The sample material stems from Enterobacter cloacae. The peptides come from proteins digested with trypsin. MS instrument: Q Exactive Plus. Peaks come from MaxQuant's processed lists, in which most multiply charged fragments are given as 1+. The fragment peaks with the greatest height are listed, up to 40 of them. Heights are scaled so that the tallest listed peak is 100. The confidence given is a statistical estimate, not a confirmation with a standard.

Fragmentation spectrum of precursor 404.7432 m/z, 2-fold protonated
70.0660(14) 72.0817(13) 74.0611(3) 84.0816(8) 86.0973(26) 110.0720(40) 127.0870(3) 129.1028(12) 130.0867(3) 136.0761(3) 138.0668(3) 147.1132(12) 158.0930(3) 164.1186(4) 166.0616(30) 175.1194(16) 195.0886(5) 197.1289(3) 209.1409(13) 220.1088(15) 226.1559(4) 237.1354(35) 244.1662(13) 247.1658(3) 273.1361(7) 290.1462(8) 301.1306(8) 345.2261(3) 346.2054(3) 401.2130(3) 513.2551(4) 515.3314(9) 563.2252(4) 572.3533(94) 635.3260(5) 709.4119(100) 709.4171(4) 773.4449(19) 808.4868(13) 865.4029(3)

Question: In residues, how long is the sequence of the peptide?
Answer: The peptide is 8 residues long.

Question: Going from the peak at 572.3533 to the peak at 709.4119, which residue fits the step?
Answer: Difference 137.0586, in line with histidine (H) (residue mass 137.0589).

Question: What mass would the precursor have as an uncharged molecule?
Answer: The neutral mass is 807.472 Da, from (m/z − 1.00728) × 2.

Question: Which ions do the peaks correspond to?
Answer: {"175.1194": "y1 +R", "345.2261": "y3 +LG", "515.3314": "y5 +GI", "572.3533": "y6 +G", "709.4119": "y7 +H", "237.1354": "b2 +VH", "158.0930": "y1-NH3", "209.1409": "a2", "808.4868": "precursor", "195.0886": "int(HG)", "72.0817": "imm V", "86.0973": "imm L/I", "110.0720": "imm H"}

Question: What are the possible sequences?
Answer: VHGGILGR
Match probability: 0.99

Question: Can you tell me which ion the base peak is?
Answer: The ion at m/z 709.4119 is y7, corresponding to the last 7 residues (HGGILGR), charge 1+.

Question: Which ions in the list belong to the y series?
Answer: y1, y3, y5, y6 and y7.

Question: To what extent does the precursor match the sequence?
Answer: Theory gives m/z 404.7430; the error is then +0.4 ppm.

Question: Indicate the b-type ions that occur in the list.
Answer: b2.